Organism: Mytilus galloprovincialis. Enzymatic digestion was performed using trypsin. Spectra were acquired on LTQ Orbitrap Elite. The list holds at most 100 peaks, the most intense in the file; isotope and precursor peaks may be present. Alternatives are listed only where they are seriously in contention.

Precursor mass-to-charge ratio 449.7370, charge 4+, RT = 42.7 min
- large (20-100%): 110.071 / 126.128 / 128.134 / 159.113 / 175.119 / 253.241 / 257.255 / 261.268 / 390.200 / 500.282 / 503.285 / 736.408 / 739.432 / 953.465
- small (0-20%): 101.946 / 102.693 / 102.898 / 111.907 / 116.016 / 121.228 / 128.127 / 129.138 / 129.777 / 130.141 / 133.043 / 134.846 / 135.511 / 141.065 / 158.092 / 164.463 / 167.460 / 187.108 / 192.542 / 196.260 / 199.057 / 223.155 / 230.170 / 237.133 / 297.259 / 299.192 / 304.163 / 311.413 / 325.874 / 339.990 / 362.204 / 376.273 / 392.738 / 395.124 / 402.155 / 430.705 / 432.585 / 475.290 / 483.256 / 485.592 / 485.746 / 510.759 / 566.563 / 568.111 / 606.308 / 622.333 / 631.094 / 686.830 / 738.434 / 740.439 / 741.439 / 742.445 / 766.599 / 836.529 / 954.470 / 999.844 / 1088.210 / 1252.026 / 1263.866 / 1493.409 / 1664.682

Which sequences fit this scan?
[TMT6plex]-C[Carbamidomethyl]IHSVGC[Carbamidomethyl]PRPVER (near certain)

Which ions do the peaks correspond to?
imm(H) (110.071); b(1) (390.200); y(6)-NH3 (736.408); y(4) (500.282); b(2) (503.285); y(8)-NH3 (953.465); internal SV-CO (159.113); y(1) (175.119); reporter ion (126.128); reporter ion (128.134); a(1) (362.204); reporter ion (130.141); a(2) (475.290); whole tag (230.170); imm(C(cam)) (133.043); internal SV (187.108); y(4)-NH3 (483.256); y(8)²⁺ (485.746); b(3)-H2O (622.333); y(1)-NH3 (158.092); y(2) (304.163); reporter ion (128.127); y(8)-NH3 13C (954.470); reporter ion (129.138)